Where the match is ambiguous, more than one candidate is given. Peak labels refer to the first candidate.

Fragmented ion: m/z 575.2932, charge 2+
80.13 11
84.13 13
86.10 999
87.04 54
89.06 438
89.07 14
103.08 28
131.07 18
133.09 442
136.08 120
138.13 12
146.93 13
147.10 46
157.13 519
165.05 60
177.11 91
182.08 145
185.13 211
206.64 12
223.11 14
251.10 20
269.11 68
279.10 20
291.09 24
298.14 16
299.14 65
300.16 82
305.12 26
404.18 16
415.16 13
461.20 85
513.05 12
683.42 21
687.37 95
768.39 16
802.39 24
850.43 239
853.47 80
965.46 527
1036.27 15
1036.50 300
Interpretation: unknown
Observed mass: 1148.572 Da

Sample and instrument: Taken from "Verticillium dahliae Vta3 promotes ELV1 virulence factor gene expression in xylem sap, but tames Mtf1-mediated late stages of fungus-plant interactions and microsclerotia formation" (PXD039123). Organism: Verticillium dahliae JR2. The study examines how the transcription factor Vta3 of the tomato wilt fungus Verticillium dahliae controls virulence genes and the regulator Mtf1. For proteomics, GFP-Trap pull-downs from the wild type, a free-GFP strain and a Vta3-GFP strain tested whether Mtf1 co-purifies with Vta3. Recorded for this sample: strain: JR2; material: mycelium; medium: potato dextrose medium; time: 5 days growth; extract: GFP-Trap pull-down eluate. Digestion of the proteins employed trypsin. MS instrument: Q Exactive HF. Fragment m/z values are singly charged equivalents where a charge could be assigned, and as recorded otherwise.